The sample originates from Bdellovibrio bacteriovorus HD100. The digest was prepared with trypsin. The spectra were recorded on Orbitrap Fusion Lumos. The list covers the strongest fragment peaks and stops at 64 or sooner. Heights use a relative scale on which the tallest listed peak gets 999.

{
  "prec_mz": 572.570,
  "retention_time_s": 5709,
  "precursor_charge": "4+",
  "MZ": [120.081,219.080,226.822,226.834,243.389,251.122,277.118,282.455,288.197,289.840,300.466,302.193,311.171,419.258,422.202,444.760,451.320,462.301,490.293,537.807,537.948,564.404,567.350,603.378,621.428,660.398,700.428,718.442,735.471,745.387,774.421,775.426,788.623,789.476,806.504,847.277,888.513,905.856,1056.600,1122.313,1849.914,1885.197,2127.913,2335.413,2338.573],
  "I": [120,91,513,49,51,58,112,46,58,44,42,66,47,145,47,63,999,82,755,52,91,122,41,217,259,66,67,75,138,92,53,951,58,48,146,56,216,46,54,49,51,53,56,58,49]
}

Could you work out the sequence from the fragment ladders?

With a charge of 4+, the precursor at m/z 572.570 amounts to 2286.251 Da as a neutral molecule.

y series read C-terminus first; origin at water plus a proton (19.018):
y1 451.320: +432.302 = K(+304.21)
y2 564.404: +113.084 = L/I
y3 621.428: +57.024 = G
y4 735.471: +114.043 = N
y5 806.504: +71.033 = A
Intact peptide (MH+) less the final y ion: 1480.75 = a gap, left open

b-ion ladder, read starting at the N-terminus, from a single proton (1.007):
b1 419.258: +418.251 = N with the terminal +304.21
b2 490.293: +71.035 = A
b3 603.378: +113.085 = L/I
b4 660.398: +57.020 = G
b5 775.426: +115.028 = D
b6 888.513: +113.087 = L/I

Joining the ladders at b 888.513 and y 806.504: 593.25 = a gap, left open

Partial sequence: (+304.21)-NALGDL(593.25 Da)ANGLK(+304.21). Leu and Ile weigh the same, so both are written L.

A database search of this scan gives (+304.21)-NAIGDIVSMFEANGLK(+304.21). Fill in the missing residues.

593.25: VSMFE, 593.252 by calculation
The peptide's calculated mass is 2286.254 Da.

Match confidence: high
Annotated peaks: F immonium = 120.08 | int(SM) = 219.08 | int(FE) = 277.12 | b1 = 419.26 | y1 = 451.32 | a2 = 462.30 | b2 = 490.29 | y2 = 564.40 | b3 = 603.38 | y3 = 621.43 | b4 = 660.40 | y4-NH3 = 718.44 | y4 = 735.47 | b5 = 775.43 | y5-NH3 = 789.48 | y5 = 806.50 | b6 = 888.51 | b8-H2O = 1056.60